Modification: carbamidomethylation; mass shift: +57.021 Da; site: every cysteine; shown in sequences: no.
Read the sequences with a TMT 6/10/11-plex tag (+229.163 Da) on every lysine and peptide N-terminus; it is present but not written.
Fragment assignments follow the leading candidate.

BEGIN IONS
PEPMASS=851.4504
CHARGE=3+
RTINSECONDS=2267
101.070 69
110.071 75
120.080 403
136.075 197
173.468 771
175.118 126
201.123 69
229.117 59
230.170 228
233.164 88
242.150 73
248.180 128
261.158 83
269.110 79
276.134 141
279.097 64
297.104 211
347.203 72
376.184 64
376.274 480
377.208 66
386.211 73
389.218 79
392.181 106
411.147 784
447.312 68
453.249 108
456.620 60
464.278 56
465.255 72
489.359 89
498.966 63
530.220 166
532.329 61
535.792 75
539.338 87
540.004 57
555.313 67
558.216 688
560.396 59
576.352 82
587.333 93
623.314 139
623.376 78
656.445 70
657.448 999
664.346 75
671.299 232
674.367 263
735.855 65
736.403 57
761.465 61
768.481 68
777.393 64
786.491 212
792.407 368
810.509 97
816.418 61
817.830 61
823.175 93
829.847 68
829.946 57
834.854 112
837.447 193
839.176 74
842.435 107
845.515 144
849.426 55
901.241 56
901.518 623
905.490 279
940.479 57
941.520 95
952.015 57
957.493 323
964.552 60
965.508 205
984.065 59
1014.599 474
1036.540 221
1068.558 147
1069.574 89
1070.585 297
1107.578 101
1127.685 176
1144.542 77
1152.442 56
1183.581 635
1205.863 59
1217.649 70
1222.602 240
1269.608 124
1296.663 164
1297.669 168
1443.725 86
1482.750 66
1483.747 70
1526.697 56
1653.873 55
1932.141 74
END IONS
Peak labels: 175.12 (y1); 347.20 (y3); 623.31 (y5); 736.40 (y6); 837.45 (y7); 965.51 (y8); 1036.54 (y9); 1107.58 (y10); 1222.60 (y11); 1482.75 (y13); 587.33 (b3); 674.37 (b4); 957.49 (b6); 1070.59 (b7); 1217.65 (b8); 940.48 (b6-17); 101.07 (immonium Q); 120.08 (immonium F); 230.17 (tag ion); 1483.75 (y13 M+1)
Candidates, best first:
1) QTQSPWLFLDAAQTIFETAR	99%
Modified residues: only the fixed ones
Chemical formula: C114[13C]4H179N28[15N]O34
Monoisotopic mass: 2551.3274 Da
Intensity explained: 21%
Bonds covered: 14 of 19
Organism: Chaetomium thermophilum
Observed mass: 2551.329 Da
Order taken from the database: Q1-Q3, P5-W6, F16-E17, T18-A19

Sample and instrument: Sample organism: Thermochaetoides thermophila. Recorded for this sample: strain: CGMCC 3.17990; material: mycelium; medium: CCM medium; time: 3 days growth; temperature: 30, 50 and 55 °C mixed in one TMT set; fraction: 1. The proteins were cleaved with trypsin. Instrument: Q Exactive Plus, HCD.